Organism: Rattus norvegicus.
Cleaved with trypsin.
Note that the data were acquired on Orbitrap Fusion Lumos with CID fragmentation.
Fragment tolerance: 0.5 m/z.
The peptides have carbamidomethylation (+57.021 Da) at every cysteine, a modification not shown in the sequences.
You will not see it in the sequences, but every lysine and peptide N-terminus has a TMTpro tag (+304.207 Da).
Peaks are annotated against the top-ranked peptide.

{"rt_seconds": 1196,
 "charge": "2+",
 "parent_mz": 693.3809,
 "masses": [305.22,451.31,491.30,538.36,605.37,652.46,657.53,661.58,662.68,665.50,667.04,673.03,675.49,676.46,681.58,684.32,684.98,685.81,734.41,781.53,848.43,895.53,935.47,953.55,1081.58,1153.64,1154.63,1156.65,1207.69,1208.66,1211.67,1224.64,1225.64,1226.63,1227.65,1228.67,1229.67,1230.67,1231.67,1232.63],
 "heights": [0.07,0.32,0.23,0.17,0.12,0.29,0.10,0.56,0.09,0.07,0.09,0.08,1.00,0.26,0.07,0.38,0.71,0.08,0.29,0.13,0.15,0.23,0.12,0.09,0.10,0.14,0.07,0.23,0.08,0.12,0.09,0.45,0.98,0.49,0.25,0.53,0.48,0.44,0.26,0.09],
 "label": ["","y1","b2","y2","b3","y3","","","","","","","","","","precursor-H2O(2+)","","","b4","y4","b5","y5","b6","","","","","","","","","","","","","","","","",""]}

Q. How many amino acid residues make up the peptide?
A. 7 residues.

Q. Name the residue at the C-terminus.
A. Lysine, written K.

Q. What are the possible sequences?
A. GENENSK
ID confidence: 99%
Other possibilities: none in contention

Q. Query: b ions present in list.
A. b2, b3, b4, b5 and b6.

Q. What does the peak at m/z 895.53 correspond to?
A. The identity of the m/z 895.53 peak is y5: the last 5 residues (NENSK), charge 1+.

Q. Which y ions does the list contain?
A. y1, y2, y3, y4 and y5.

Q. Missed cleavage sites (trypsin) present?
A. There are none.